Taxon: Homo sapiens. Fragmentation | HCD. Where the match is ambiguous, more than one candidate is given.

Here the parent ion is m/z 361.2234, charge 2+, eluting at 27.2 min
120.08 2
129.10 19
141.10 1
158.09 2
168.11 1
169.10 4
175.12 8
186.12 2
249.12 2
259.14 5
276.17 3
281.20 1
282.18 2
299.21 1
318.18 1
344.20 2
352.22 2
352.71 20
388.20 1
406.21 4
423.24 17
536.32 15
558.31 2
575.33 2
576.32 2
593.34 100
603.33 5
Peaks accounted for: 120.08 -> imm(F), 158.09 -> y1-NH3, 168.11 -> b2-H2O, 169.10 -> b2-NH3, 175.12 -> y1, 186.12 -> b2, 249.12 -> internal FT, 259.14 -> y2-NH3, 276.17 -> y2, 281.20 -> b3-H2O, 282.18 -> b3-NH3, 299.21 -> b3, 318.18 -> internal GIF, 352.22 -> p-H2O++, 352.71 -> p-NH3++, 406.21 -> y3-NH3, 423.24 -> y3, 536.32 -> y4, 575.33 -> y5-H2O, 576.32 -> y5-NH3, 593.34 -> y5
Call: KGIFTR, confident, 99%
Calculated mass: 720.4283 Da
Backbone bonds with an ion: 5 of 5
Precursor neutral mass: 720.432 Da